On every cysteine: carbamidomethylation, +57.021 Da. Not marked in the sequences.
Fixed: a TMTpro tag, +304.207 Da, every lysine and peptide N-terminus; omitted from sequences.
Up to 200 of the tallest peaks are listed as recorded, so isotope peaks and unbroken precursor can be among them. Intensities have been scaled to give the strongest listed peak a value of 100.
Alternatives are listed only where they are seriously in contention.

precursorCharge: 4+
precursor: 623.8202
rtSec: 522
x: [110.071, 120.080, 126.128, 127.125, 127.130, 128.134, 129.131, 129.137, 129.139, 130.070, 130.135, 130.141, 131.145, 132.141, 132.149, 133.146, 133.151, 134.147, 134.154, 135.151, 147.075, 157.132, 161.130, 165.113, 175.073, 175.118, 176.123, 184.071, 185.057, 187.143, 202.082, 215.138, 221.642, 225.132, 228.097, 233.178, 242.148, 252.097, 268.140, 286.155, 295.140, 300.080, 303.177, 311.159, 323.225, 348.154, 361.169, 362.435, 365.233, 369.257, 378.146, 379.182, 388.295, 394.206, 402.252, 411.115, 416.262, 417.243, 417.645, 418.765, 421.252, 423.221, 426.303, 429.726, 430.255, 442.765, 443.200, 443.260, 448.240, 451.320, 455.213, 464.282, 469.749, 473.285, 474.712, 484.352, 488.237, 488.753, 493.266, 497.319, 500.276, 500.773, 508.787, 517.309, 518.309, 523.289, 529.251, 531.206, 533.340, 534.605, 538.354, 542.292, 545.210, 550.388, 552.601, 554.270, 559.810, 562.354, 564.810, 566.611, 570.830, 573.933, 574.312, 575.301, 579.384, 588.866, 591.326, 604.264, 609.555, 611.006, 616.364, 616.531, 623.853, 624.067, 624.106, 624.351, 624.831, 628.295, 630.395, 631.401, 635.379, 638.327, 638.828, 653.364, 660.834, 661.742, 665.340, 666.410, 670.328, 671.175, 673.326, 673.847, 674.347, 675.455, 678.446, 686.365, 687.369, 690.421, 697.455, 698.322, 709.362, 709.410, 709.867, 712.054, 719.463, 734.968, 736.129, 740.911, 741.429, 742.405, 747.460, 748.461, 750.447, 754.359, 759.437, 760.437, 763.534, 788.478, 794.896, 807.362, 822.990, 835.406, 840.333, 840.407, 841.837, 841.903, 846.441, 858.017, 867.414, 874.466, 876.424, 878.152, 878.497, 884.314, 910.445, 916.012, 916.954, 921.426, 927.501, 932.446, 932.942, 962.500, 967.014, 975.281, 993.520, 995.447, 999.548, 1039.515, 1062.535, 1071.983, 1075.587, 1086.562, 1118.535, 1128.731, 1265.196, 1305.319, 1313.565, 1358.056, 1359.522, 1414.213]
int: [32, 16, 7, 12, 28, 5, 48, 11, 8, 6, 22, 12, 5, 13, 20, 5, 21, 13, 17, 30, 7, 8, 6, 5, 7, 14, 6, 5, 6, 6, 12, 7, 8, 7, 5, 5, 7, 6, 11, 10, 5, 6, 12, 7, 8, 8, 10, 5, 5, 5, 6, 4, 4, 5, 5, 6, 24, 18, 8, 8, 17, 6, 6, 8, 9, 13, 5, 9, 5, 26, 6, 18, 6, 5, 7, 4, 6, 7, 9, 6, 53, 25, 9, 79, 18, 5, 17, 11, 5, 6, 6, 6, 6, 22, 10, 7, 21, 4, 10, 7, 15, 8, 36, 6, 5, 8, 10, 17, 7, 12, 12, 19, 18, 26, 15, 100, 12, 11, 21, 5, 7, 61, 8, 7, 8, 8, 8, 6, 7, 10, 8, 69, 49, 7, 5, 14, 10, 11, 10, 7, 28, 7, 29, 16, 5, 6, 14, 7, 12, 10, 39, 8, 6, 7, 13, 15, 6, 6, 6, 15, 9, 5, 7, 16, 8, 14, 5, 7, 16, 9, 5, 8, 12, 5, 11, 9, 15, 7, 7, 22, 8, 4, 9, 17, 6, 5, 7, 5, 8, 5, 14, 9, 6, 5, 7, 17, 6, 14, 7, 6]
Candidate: VETLHDFEAANSDELTLQR, secure
Molecular formula: C101[13C]7H171N27[15N]2O38
Calculated monoisotopic mass: 2491.2515 Da
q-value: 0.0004
Observed mass: 2491.252 Da
Explained peaks: 517.309 (y4), 673.847 (b9^2+), 638.327 (b8^2+), 500.276 (b6^2+), 674.347 (b9^2+ 13C), 129.131 (reporter), 747.460 (b4), 110.071 (Imm-H), 135.151 (reporter), 709.867 (b10^2+ 13C), 709.362 (b10^2+), 127.130 (reporter), 500.773 (b6^2+ 13C), 416.262 (y3), 130.135 (reporter), 133.151 (reporter), 630.395 (y5), 132.149 (reporter), 518.309 (y4 13C), 134.154 (reporter), 867.414 (b13^2+), 120.080 (Imm-F), 175.118 (y1), 134.147 (reporter), 132.141 (reporter), 759.437 (y6), 442.765 (b5^2+), 741.429 (y6-H2O), 616.364 (b3-H2O), 127.125 (reporter), 130.141 (reporter), 303.177 (y2), 129.137 (reporter), 742.405 (y6-NH3), 564.810 (b7-H2O^2+), 286.155 (y2-NH3), 1086.562 (b17-H2O^2+), 874.466 (y7), 348.154 (internal-FEA), 748.461 (b4 13C), 638.828 (b8^2+ 13C), 129.139 (reporter), 999.548 (b6), 126.128 (reporter), 921.426 (y16-NH3^2+), 133.146 (reporter), 719.463 (a4), 131.145 (reporter), 128.134 (reporter), 631.401 (y5 13C)

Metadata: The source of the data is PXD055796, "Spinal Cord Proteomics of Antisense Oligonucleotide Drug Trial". Origin (species): Homo sapiens. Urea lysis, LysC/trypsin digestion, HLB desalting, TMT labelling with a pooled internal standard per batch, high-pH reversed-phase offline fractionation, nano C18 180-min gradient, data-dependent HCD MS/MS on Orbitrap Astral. Experimental condition: run type: fraction series; material: spinal cord tissue; extract: high-pH reversed-phase peptide fraction; fraction: 49. Protease: trypsin. Spectra from Orbitrap Astral, fragmentation method HCD.